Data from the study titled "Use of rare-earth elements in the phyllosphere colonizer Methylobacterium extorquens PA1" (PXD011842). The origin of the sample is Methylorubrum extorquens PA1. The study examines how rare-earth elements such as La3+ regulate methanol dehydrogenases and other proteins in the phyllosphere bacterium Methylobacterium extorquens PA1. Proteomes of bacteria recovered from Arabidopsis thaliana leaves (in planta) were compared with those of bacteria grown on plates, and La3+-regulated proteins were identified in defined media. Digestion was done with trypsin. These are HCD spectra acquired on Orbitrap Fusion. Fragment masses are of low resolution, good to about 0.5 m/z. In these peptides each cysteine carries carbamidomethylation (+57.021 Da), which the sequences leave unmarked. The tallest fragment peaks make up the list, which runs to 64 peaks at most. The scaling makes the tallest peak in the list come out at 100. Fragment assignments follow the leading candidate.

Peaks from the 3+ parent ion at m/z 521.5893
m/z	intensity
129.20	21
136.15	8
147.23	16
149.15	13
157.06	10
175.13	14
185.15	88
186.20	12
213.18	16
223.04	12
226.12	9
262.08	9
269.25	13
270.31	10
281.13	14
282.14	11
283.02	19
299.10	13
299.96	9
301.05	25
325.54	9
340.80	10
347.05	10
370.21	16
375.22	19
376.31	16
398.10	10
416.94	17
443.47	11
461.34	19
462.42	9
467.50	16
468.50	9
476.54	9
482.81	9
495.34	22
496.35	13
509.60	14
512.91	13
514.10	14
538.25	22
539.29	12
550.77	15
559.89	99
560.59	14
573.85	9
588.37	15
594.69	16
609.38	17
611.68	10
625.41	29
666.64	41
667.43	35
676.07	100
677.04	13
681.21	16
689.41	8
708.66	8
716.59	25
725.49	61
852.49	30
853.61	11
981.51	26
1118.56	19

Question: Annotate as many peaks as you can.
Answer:
147.23  y1 +K
262.08  y2 +D
461.34  y4 +AK
852.49  y7 +FED
981.51  y8 +E
1118.56  y9 +H
559.89  y9²⁺
625.41  y10²⁺ +M
676.07  y11²⁺ +T
725.49  y12²⁺ +V
213.18  b2 +IV
129.20  y1-H2O
185.15  a2
853.61  y7 M+1

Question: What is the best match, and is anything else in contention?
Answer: IVTMHEFEDAKDK
Probability: 99%
Also possible: none close

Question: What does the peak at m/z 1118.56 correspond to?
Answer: m/z 1118.56 corresponds to y9, i.e. the last 9 residues (HEFEDAKDK), charge 1+.

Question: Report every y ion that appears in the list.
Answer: y1, y2, y4, y7, y8, y9, y10, y11 and y12.

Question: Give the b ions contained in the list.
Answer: b2.

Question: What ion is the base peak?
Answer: The ion y11²⁺ gives the peak at m/z 676.07; it corresponds to the last 11 residues (TMHEFEDAKDK), charge 2+.